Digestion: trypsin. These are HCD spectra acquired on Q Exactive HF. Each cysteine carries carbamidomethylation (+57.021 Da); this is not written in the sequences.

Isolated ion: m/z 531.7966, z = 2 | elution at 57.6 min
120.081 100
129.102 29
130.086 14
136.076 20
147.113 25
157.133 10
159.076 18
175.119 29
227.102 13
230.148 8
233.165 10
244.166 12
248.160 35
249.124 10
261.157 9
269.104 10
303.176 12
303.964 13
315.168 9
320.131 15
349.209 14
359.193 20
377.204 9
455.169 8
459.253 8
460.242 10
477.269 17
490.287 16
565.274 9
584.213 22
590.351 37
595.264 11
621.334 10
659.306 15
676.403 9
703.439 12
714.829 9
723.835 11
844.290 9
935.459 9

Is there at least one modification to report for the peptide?
Yes. Modification entry: cyclisation to pyroglutamate on the N-terminus.

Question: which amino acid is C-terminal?
Lysine [K].

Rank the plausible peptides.
1. (-17.03)-QTFLLQTTK 0.99

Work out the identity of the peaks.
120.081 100 Imm-F
129.102 29 y1-H2O
130.086 14 y1-NH3
136.076 20 ?
147.113 25 y1
157.133 10 ?
159.076 18 ?
175.119 29 ?
227.102 13 ?
230.148 8 y2-H2O
233.165 10 ?
244.166 12 ?
248.160 35 y2
249.124 10 int TF
261.157 9 ?
269.104 10 ?
303.176 12 ?
303.964 13 ?
315.168 9 ?
320.131 15 ?
349.209 14 y3
359.193 20 ?
377.204 9 ?
455.169 8 ?
459.253 8 y4-H2O
460.242 10 y4-NH3
477.269 17 y4
490.287 16 ?
565.274 9 ?
584.213 22 ?
590.351 37 y5
595.264 11 ?
621.334 10 ?
659.306 15 ?
676.403 9 ?
703.439 12 y6
714.829 9 ?
723.835 11 ?
844.290 9 ?
935.459 9 ?

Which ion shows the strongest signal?
Peak m/z 120.081 -> Imm-F: the immonium ion of phenylalanine.

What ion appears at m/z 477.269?
Ion y4 is the peak at m/z 477.269: the last 4 residues (QTTK), charge 1+.